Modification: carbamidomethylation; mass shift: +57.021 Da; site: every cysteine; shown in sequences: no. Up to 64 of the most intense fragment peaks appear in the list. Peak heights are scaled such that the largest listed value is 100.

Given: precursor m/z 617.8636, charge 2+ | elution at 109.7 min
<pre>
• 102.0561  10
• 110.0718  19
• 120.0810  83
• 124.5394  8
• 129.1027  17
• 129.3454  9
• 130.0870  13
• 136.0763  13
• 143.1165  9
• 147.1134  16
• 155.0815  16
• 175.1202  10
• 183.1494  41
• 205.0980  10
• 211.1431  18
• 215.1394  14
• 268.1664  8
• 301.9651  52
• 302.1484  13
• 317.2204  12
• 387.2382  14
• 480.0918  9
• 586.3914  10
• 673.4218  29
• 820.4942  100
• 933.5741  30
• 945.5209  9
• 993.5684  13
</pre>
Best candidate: FGPLFSGLVGLK (0.99)
PTMs: none
Chemical formula: C61H95N13O14
Error: +0.4 ppm
Cleavages seen: 7 of 11
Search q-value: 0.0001
Measured neutral mass: 1233.713 Da
Order not fixed by the main ion series: F1-G2, G7-V9, G10-L11
Explained peaks: 820.4942 y8, 120.0810 imm. F, 183.1494 int. PL-28, 933.5741 y9, 673.4218 y7, 211.1431 int. PL, 129.1027 y1-18, 155.0815 int. GP, 147.1134 y1, 302.1484 b3, 130.0870 y1-17, 317.2204 y3, 586.3914 y6, 205.0980 b2, 268.1664 int. GPL

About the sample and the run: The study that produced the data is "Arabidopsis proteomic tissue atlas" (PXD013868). The sample material stems from Arabidopsis thaliana. Recorded for this sample: strain: Columbia-0; genotype: wild type. Digestion enzyme: trypsin. Instrument used: Q Exactive HF. Fragmentation used: HCD.